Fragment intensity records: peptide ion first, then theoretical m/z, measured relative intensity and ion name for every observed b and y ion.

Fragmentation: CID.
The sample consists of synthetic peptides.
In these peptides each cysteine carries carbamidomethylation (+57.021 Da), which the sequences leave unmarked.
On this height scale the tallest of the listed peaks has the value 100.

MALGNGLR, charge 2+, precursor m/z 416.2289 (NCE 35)
175.119	39	y(1)
203.085	40	b(2)
230.137	1	y(4)(2+)
258.648	1	y(5)(2+)
288.203	6	y(2)
315.190	19	y(6)(2+)
316.169	22	b(3)
345.224	8	y(3)
350.709	3	y(7)(2+)
373.190	6	b(4)
459.267	7	y(4)
487.233	2	b(5)
516.289	53	y(5)
544.255	1	b(6)
629.373	100	y(6)
657.339	1	b(7)
700.410	22	y(7)

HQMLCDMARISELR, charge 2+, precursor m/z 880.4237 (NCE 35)
266.125	2	b(2)
288.203	33	y(2)
397.165	7	b(3)
417.246	3	y(3)
458.677	2	b(7)(2+)
488.274	4	y(8)(2+)
494.196	4	b(8)(2+)
504.278	7	y(4)
510.249	14	b(4)
572.246	4	b(9)(2+)
617.362	12	y(5)
625.803	4	y(10)(2+)
670.280	8	b(5)
672.305	5	b(11)(2+)
682.345	4	y(11)(2+)
736.826	3	b(12)(2+)
747.865	19	y(12)(2+)
773.463	13	y(6)
785.307	100	b(6)
793.368	12	b(13)(2+)
811.894	10	y(13)(2+)
844.500	20	y(7)
916.347	6	b(7)
975.540	78	y(8)
987.385	4	b(8)
1090.567	11	y(9)
1143.486	9	b(9)
1250.598	4	y(10)
1256.570	11	b(10)
1343.602	4	b(11)
1363.682	2	y(11)
1472.644	78	b(12)
1494.723	1	y(12)
1585.728	25	b(13)

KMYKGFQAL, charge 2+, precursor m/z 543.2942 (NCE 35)
203.139	11	y(2)
260.143	11	b(2)
276.154	4	b(4)(2+)
304.665	1	b(5)(2+)
331.198	6	y(3)
332.195	1	y(6)(2+)
378.199	2	b(6)(2+)
413.727	7	y(7)(2+)
423.206	23	b(3)
442.228	17	b(7)(2+)
477.747	65	b(8)(2+)
478.266	31	y(4)
479.247	6	y(8)(2+)
551.301	16	b(4)
608.323	4	b(5)
663.382	15	y(6)
755.391	18	b(6)
826.446	70	y(7)
883.449	20	b(7)
954.487	5	b(8)
957.486	100	y(8)

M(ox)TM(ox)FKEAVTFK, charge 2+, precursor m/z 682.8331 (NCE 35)
249.090	22	b(2)
283.171	1	y(5)(2+)
294.181	44	y(2)
336.148	2	b(5)(2+)
395.229	100	y(3)
396.126	44	b(3)
436.188	4	b(7)(2+)
485.274	8	y(8)(2+)
485.722	8	b(8)(2+)
494.297	26	y(4)
536.246	19	b(9)(2+)
543.194	29	b(4)
558.792	82	y(9)(2+)
565.334	77	y(5)
609.315	36	y(10)(2+)
609.780	36	b(10)(2+)
671.289	18	b(5)
694.377	66	y(6)
800.332	36	b(6)
822.472	48	y(7)
871.369	20	b(7)
969.540	69	y(8)
970.437	97	b(8)
1071.485	43	b(9)
1116.576	23	y(9)
1217.623	5	y(10)
1218.553	30	b(10)

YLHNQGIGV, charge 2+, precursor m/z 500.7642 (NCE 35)
175.108	31	y(2)
277.155	2	b(2)
288.192	4	y(3)
345.213	4	y(4)
357.172	1	b(6)(2+)
362.690	1	y(7)(2+)
413.714	24	b(7)(2+)
442.225	14	b(8)(2+)
473.272	4	y(5)
528.257	4	b(4)
587.315	5	y(6)
656.315	8	b(5)
713.337	13	b(6)
724.374	7	y(7)
826.421	100	b(7)
837.458	1	y(8)
883.442	11	b(8)

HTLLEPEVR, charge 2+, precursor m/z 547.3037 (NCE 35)
175.119	8	y(1)
233.145	5	b(4)(2+)
239.114	42	b(2)
274.187	52	y(2)
315.166	1	y(5)(2+)
346.192	1	b(6)(2+)
352.198	8	b(3)
403.230	1	y(3)
428.250	2	y(7)(2+)
460.248	2	b(8)(2+)
465.282	20	b(4)
500.283	44	y(4)
594.325	30	b(5)
629.325	24	y(5)
691.377	1	b(6)
742.409	39	y(6)
820.420	35	b(7)
855.493	100	y(7)
919.488	4	b(8)
956.541	35	y(8)

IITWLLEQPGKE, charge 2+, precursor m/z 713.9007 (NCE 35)
227.175	4	b(2)
276.155	4	y(2)
328.223	4	b(3)
333.177	3	y(3)
344.169	1	y(6)(2+)
400.711	1	y(7)(2+)
430.230	99	y(4)
457.253	1	y(8)(2+)
514.302	13	b(4)
550.293	1	y(9)(2+)
558.288	23	y(5)
600.817	21	y(10)(2+)
627.386	27	b(5)
640.374	14	b(11)(2+)
657.359	1	y(11)(2+)
687.331	28	y(6)
740.471	22	b(6)
800.415	32	y(7)
869.513	38	b(7)
913.499	18	y(8)
997.572	100	b(8)
1094.625	2	b(9)
1099.578	11	y(9)
1151.646	7	b(10)
1200.626	28	y(10)
1279.741	7	b(11)
1313.710	1	y(11)

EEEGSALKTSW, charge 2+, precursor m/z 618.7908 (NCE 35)
205.097	37	y(1)
259.092	9	b(2)
292.129	25	y(2)
353.200	1	y(6)(2+)
388.135	5	b(3)
393.177	22	y(3)
396.716	1	y(7)(2+)
425.227	1	y(8)(2+)
445.157	1	b(4)
473.230	1	b(9)(2+)
489.748	13	y(9)(2+)
516.746	3	b(10)(2+)
521.272	100	y(4)
532.189	5	b(5)
554.269	2	y(10)(2+)
603.226	8	b(6)
634.356	51	y(5)
705.393	42	y(6)
716.310	18	b(7)
792.425	15	y(7)
844.405	14	b(8)
849.446	29	y(8)
945.452	12	b(9)
978.489	25	y(9)
1032.484	53	b(10)
1107.532	1	y(10)

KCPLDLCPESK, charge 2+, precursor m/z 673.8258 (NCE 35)
234.145	5	y(2)
289.133	16	b(2)
363.187	1	y(3)
364.194	1	b(6)(2+)
367.181	1	y(6)(2+)
386.186	1	b(3)
424.695	1	y(7)(2+)
444.209	1	b(7)(2+)
460.240	13	y(4)
481.237	1	y(8)(2+)
492.736	1	b(8)(2+)
499.270	1	b(4)
529.763	3	y(9)(2+)
557.257	1	b(9)(2+)
600.773	9	b(10)(2+)
609.778	73	y(10)(2+)
614.297	16	b(5)
620.271	10	y(5)
727.381	2	b(6)
733.355	30	y(6)
848.382	10	y(7)
887.411	10	b(7)
961.466	3	y(8)
984.464	1	b(8)
1058.519	100	y(9)
1113.507	12	b(9)
1200.539	4	b(10)
1218.549	22	y(10)

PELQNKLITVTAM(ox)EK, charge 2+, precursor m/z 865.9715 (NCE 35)
276.155	5	y(2)
340.187	8	b(3)
398.199	1	y(7)(2+)
412.237	2	b(7)(2+)
423.191	9	y(3)
468.245	15	b(4)
494.228	12	y(4)
511.284	2	y(9)(2+)
519.303	2	b(9)(2+)
575.331	1	y(10)(2+)
582.288	11	b(5)
595.276	43	y(5)
619.361	3	b(11)(2+)
632.352	2	y(11)(2+)
654.880	2	b(12)(2+)
694.344	20	y(6)
696.382	8	y(12)(2+)
710.383	32	b(6)
728.397	4	b(13)(2+)
752.924	100	y(13)(2+)
792.919	10	b(14)(2+)
795.392	77	y(7)
817.445	13	y(14)(2+)
823.467	34	b(7)
908.476	53	y(8)
936.551	57	b(8)
1021.560	57	y(9)
1037.599	15	b(9)
1136.667	49	b(10)
1149.655	19	y(10)
1237.715	13	b(11)
1263.698	23	y(11)
1308.752	10	b(12)
1391.756	9	y(12)
1455.788	6	b(13)
1504.840	2	y(13)
1584.830	3	b(14)
1633.883	1	y(14)

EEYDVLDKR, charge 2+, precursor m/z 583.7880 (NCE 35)
175.119	7	y(1)
259.092	5	b(2)
266.166	1	y(4)(2+)
303.214	100	y(2)
315.700	6	y(5)(2+)
373.214	3	y(6)(2+)
418.241	12	y(3)
422.156	1	b(3)
454.745	39	y(7)(2+)
519.267	38	y(8)(2+)
531.325	26	y(4)
537.183	5	b(4)
630.393	24	y(5)
636.251	10	b(5)
745.420	17	y(6)
749.335	6	b(6)
864.362	36	b(7)
908.484	19	y(7)
992.457	2	b(8)
1037.526	1	y(8)

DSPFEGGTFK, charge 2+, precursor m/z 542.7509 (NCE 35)
203.066	2	b(2)
255.140	1	y(5)(2+)
294.181	1	y(2)
300.119	1	b(3)
319.661	1	y(6)(2+)
393.195	1	y(7)(2+)
395.229	1	y(3)
441.721	100	y(8)(2+)
447.187	1	b(4)
452.250	1	y(4)
485.237	2	y(9)(2+)
509.272	10	y(5)
576.230	2	b(5)
633.251	1	b(6)
638.314	6	y(6)
690.273	1	b(7)
785.383	4	y(7)
791.321	1	b(8)
882.436	10	y(8)
938.389	1	b(9)
969.468	1	y(9)

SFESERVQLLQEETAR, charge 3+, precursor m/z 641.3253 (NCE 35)
235.108	8	b(2)
246.156	2	y(2)
303.148	2	y(5)(2+)
347.204	6	y(3)
364.150	4	b(3)
367.177	5	y(6)(2+)
368.667	1	b(6)(2+)
418.201	1	b(7)(2+)
423.719	6	y(7)(2+)
451.182	1	b(4)
476.246	14	y(4)
480.261	5	y(8)(2+)
482.230	11	b(8)(2+)
538.772	34	b(9)(2+)
544.291	4	y(9)(2+)
580.225	2	b(5)
593.825	3	y(10)(2+)
595.314	51	b(10)(2+)
605.289	29	y(5)
659.344	20	b(11)(2+)
671.875	4	y(11)(2+)
723.865	20	b(12)(2+)
733.348	45	y(6)
736.326	10	b(6)
736.397	10	y(12)(2+)
779.913	39	y(13)(2+)
788.386	6	b(13)(2+)
835.394	16	b(7)
838.910	9	b(14)(2+)
844.434	100	y(14)(2+)
846.432	12	y(7)
874.429	4	b(15)(2+)
917.968	1	y(15)(2+)
959.516	9	y(8)
963.453	7	b(8)
1076.537	9	b(9)
1087.574	2	y(9)
1189.621	5	b(10)
1317.680	1	b(11)

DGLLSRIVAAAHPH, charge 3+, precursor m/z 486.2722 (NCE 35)
156.077	1	y(1)
173.056	2	b(2)
195.598	1	y(3)(2+)
231.116	2	y(4)(2+)
253.130	8	y(2)
266.635	4	y(5)(2+)
286.140	24	b(3)
302.154	11	y(6)(2+)
321.682	7	b(6)(2+)
351.688	7	y(7)(2+)
378.224	9	b(7)(2+)
390.188	4	y(3)
399.224	9	b(4)
408.230	5	y(8)(2+)
427.758	18	b(8)(2+)
461.226	15	y(4)
463.277	14	b(9)(2+)
486.256	1	b(5)
486.280	1	y(9)(2+)
498.795	4	b(10)(2+)
529.796	57	y(10)(2+)
532.263	21	y(5)
534.314	2	b(11)(2+)
586.338	100	y(11)(2+)
603.300	71	y(6)
642.357	15	b(6)
642.880	15	y(12)(2+)
651.370	2	b(13)(2+)
671.391	1	y(13)(2+)
702.368	9	y(7)
755.441	22	b(7)
815.452	1	y(8)
854.509	6	b(8)
925.547	2	b(9)
996.584	1	b(10)
1067.621	1	b(11)